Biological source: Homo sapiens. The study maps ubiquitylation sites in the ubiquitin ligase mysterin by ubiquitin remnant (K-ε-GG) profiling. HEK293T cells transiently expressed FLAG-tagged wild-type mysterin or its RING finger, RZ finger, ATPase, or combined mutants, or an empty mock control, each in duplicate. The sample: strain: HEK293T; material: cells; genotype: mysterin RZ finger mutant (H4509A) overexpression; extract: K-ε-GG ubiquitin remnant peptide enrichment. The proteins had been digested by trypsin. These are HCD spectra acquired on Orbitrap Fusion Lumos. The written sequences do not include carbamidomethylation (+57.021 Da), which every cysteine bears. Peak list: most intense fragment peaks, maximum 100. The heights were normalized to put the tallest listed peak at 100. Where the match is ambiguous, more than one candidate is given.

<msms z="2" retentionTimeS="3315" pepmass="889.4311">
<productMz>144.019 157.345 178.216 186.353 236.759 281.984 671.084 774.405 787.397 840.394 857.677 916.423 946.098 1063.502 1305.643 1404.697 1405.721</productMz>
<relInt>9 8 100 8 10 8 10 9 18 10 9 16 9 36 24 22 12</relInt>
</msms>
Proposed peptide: GCGVVK(+114.04)FESPEVAER
Match probability: 90%
Other contenders: none in contention
Chemical formula: C75H120N22O26S; Error: +0.7 ppm; Cleavages seen: 5 of 14; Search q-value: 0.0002; Protein match: Heterogeneous nuclear ribonucleoprotein M (HNRNPM, P52272); Location: 693-707
What each peak is:
y7+: 787.397
y8+: 916.423
y9+: 1063.502
y10+: 1305.643
y11+: 1404.697